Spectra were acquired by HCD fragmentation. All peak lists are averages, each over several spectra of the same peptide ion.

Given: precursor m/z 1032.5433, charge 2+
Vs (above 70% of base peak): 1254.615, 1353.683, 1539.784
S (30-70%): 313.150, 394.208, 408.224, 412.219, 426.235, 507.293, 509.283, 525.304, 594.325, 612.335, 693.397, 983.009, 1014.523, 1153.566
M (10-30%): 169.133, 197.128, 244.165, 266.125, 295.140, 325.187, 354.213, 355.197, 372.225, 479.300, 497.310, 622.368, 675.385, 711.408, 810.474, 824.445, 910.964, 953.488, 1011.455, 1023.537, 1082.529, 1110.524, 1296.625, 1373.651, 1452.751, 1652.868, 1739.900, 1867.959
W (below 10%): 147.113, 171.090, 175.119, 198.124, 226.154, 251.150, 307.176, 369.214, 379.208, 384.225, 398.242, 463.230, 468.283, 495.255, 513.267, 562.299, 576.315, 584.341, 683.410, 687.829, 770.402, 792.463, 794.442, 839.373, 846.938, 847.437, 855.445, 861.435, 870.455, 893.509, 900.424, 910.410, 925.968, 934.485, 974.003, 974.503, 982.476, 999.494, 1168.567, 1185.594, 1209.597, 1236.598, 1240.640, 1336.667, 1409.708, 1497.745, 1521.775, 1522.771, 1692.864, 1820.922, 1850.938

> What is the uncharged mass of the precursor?
2063.072 Da, which is the difference m/z − 1.00728 multiplied by 2.

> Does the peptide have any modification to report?
Negative.

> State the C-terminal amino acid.
The residue is lysine (K).

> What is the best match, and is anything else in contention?
VPQSISVVTAEEMALHQPK (very strong, 99%)

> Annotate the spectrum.
147.113 [y(1)] | 244.165 [y(2)] | 372.225 [y(3)] | 509.283 [y(4)] | 622.368 [y(5)] | 824.445 [y(7)] | 953.488 [y(8)] | 1082.529 [y(9)] | 1153.566 [y(10)] | 1254.615 [y(11)] | 1353.683 [y(12)] | 1452.751 [y(13)] | 1539.784 [y(14)] | 770.402 [y(14) 2+] | 1652.868 [y(15)] | 1739.900 [y(16)] | 870.455 [y(16) 2+] | 1867.959 [y(17)] | 934.485 [y(17) 2+] | 983.009 [y(18) 2+] | 197.128 [b(2)] | 325.187 [b(3)] | 412.219 [b(4)] | 525.304 [b(5)] | 612.335 [b(6)] | 711.408 [b(7)] | 810.474 [b(8)] | 1240.640 [b(12)] | 1692.864 [b(16)] | 846.938 [b(16) 2+] | 1820.922 [b(17)] | 910.964 [b(17) 2+] | 226.154 [y(2)-H2O] | 354.213 [y(3)-H2O] | 355.197 [y(3)-NH3] | 1236.598 [y(11)-H2O] | 1336.667 [y(12)-NH3] | 1521.775 [y(14)-H2O] | 1522.771 [y(14)-NH3] | 1850.938 [y(17)-NH3] | 925.968 [y(17)-NH3 2+] | 974.003 [y(18)-H2O 2+] | 974.503 [y(18)-NH3 2+] | 307.176 [b(3)-H2O] | 394.208 [b(4)-H2O] | 507.293 [b(5)-H2O] | 594.325 [b(6)-H2O] | 792.463 [b(8)-H2O] | 893.509 [b(9)-H2O] | 169.133 [a(2)] | 384.225 [a(4)] | 497.310 [a(5)] | 584.341 [a(6)] | 683.410 [a(7)] | 1023.537 [parent-H2O 2+] | 251.150 [int LH] | 266.125 [int HQ] | 295.140 [int PQS-H2O] | 313.150 [int PQS] | 379.208 [int LHQ] | 426.235 [int PQSI] | 513.267 [int PQSIS] | 847.437 [b(16) 2+ isotope]

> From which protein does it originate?
Ferrichrome outer membrane transporter/phage receptor (fhuA, P06971), residues 79 to 97.